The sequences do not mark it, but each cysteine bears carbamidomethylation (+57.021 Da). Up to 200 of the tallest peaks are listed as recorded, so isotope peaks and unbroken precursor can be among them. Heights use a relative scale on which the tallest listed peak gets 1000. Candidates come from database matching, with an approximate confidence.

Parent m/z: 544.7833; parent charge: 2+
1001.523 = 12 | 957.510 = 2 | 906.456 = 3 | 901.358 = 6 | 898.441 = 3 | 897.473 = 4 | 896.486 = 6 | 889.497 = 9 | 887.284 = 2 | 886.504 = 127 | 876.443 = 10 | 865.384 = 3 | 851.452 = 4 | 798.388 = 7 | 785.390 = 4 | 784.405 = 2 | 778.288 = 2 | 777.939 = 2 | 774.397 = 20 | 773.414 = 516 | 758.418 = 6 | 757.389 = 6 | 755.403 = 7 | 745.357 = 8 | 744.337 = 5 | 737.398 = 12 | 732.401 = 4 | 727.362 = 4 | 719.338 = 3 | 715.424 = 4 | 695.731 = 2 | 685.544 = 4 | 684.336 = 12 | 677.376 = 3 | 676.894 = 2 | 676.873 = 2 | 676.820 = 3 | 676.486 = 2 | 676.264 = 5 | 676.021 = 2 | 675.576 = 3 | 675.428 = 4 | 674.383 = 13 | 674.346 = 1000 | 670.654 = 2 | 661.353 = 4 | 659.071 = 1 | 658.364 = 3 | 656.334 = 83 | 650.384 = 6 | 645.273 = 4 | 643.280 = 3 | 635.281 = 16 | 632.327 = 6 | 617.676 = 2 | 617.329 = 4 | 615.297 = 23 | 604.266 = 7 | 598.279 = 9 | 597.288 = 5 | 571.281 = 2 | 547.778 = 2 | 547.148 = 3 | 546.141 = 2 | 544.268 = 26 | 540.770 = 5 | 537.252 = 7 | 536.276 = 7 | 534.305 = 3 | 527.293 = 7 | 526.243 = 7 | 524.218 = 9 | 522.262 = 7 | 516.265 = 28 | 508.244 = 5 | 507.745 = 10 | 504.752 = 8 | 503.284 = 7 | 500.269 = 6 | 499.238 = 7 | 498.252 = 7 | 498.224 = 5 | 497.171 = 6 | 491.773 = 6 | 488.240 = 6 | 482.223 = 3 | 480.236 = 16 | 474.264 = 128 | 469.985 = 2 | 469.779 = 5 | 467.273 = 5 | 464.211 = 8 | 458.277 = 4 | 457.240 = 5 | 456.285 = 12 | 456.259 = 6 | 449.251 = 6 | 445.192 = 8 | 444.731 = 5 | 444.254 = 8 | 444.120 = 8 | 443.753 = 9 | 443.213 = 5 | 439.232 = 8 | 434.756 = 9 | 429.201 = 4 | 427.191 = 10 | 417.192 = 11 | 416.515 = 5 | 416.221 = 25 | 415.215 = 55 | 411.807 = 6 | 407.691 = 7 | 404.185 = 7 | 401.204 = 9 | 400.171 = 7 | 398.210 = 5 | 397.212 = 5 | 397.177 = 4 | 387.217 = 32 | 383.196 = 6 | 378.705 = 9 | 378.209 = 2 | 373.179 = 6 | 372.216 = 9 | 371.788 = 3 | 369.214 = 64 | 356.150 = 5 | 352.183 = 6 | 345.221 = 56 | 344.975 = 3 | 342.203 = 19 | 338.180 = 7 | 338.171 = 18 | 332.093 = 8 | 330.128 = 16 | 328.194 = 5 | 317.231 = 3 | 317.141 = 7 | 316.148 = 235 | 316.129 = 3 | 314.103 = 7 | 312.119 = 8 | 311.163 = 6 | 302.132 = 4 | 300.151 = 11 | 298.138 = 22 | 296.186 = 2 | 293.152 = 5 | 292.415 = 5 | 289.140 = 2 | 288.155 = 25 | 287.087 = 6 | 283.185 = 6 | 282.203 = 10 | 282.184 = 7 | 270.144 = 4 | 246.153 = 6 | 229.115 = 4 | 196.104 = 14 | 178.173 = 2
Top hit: SDLVEAEVAR
Confidence: very strong
Calculated mass: 1087.5510 Da
Error: +1.0 ppm
Matched intensity: 74%
Cleavages seen: 7 of 9
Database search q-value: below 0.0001
Protein match: Nucleotidyltransferase family protein (CCNA_01210, A0A0H3C7D9)
Position in protein: 60-69
Protein's organism: Caulobacter vibrioides
Neutral mass: 1087.552 Da
Ions assigned: 246.153 -> y2, 345.221 -> y3, 474.264 -> y4, 674.346 -> y6, 773.414 -> y7, 387.217 -> y7²⁺, 886.504 -> y8, 443.753 -> y8²⁺, 1001.523 -> y9, 316.148 -> b3, 415.215 -> b4, 615.297 -> b6, 744.337 -> b7, 328.194 -> y3-NH3, 456.259 -> y4-H2O, 457.240 -> y4-NH3, 527.293 -> y5-H2O, 656.334 -> y6-H2O, 755.403 -> y7-H2O, 378.209 -> y7-H2O²⁺, 298.138 -> b3-H2O, 397.212 -> b4-H2O, 526.243 -> b5-H2O, 597.288 -> b6-H2O, 288.155 -> a3, 536.276 -> prec-NH3²⁺, 312.119 -> int EAE-H2O, 330.128 -> int EAE, 342.203 -> int LVE, 416.221 -> b4 isotope, 444.254 -> y8²⁺ isotope

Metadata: Sample species: Caulobacter vibrioides NA1000. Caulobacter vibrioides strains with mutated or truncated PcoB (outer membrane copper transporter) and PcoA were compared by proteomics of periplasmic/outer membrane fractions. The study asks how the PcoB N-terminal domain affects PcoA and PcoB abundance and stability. Sample conditions: strain: NA1000; medium: PYE. The digestion used trypsin. Measured on timsTOF Pro.